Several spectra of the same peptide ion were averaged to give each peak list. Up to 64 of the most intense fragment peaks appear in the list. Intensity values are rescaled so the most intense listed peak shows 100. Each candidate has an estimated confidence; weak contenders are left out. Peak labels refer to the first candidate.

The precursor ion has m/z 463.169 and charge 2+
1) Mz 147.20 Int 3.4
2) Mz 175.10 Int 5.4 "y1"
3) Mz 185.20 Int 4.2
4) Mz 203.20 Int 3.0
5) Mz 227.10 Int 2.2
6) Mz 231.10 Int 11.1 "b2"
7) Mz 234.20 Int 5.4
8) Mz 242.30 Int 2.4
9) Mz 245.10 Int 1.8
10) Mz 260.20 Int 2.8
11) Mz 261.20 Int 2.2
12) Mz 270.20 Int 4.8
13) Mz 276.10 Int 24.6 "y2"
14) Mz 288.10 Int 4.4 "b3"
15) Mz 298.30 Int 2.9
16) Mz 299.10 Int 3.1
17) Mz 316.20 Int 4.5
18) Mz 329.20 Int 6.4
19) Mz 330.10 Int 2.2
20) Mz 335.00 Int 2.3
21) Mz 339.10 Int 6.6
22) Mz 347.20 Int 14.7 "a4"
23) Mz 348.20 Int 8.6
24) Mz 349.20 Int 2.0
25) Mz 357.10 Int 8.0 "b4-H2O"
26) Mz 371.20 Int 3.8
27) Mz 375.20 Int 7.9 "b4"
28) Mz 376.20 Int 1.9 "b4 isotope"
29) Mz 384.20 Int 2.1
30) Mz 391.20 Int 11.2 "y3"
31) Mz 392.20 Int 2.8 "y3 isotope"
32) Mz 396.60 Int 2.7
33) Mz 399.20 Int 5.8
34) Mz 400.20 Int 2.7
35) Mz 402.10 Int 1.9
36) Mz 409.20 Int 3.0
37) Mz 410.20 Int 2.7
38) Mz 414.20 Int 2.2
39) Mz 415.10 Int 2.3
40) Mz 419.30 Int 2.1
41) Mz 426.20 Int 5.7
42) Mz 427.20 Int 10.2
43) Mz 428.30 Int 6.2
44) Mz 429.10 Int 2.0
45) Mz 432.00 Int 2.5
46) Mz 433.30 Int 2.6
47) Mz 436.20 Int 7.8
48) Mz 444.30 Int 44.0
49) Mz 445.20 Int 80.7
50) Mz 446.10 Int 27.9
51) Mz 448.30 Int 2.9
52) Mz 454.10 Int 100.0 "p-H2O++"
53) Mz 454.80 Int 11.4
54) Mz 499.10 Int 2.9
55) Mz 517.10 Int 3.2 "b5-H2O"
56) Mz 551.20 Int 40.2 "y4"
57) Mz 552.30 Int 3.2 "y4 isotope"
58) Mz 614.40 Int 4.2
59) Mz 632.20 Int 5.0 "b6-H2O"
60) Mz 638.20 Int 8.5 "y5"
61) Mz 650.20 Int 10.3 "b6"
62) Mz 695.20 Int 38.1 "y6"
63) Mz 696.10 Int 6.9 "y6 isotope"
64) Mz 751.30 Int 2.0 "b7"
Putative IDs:
- DDGSC(cam)DTR (prob. 99%)
Mods: carbamidomethylation on C5
Calculated mass: 924.3243 Da
Share of listed intensity explained: 50%
Bond coverage: 6 of 7
Protein match: Protein transport protein sec13 (sec13, O94319)
Protein's organism: Schizosaccharomyces pombe
Residues the ladder does not order: none

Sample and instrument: The biological source of the sample is Schizosaccharomyces pombe. Fragment ions were generated by CID. Fragment masses are of low resolution, good to about 0.5 m/z.